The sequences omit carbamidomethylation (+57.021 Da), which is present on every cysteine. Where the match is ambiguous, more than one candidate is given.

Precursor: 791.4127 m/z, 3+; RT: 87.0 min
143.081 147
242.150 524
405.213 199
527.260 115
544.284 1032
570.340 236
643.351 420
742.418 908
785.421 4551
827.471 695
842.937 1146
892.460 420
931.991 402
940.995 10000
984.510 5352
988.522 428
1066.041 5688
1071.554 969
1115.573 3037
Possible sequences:
1. (+43.01)-VVYSPVDGTRPSESIVVPGNTR, probability 35%
Fragment assignments:
mz,ion
143.081,b1
242.150,b2
405.213,b3
527.260,y5-17
544.284,y5
643.351,y6
742.418,y7
785.421,y15^2
842.937,y16^2
892.460,y17^2
931.991,y18-18^2
940.995,y18^2
984.510,y19^2
1066.041,y20^2
1115.573,y21^2

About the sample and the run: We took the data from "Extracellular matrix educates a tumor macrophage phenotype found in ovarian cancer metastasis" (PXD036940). The sample analysed here came from Homo sapiens. Recorded for this sample: clinical group: ovarian cancer metastasis; extract: ECM enrichment, urea solubilization, trypsin digest. The proteins were cleaved with trypsin. Acquisition instrument: Q Exactive.